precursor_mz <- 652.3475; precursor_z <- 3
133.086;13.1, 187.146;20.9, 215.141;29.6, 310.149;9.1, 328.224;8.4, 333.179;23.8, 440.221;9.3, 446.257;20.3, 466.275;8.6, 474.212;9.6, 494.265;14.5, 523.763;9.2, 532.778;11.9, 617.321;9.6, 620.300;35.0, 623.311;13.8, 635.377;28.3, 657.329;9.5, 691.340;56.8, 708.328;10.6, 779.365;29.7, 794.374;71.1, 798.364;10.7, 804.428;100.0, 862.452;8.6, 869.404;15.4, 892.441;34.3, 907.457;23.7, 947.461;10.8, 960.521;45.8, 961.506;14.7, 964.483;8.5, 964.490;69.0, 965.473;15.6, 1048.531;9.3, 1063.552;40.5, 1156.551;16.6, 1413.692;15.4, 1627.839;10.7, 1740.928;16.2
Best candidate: TLLTLTGVSTVADAEAHQK
Confidence in the match: 90%
Competing matches: none close
Modifications: none
Chemical formula: C84H143N23O30
Theoretical neutral mass: 1954.0371 Da
Precursor error: -8.4 ppm
Intensity explained: 17%
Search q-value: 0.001
Residues the ladder does not order: T1-L2, T4-L5, T6-V8, S9-V11, D13-K19
Fragment annotation: b2 at 215.141, a2 at 187.146, y11 at 1156.551, y17 at 1740.928, y8 at 869.404, y14 at 1413.692, y7 at 798.364, y16 at 1627.839, y17-NH3++ at 862.452, b3 at 328.224

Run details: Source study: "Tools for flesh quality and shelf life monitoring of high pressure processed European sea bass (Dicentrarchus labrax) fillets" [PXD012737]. The sample under study is from Dicentrarchus labrax. Digested with trypsin. Which instrument? TripleTOF 5600.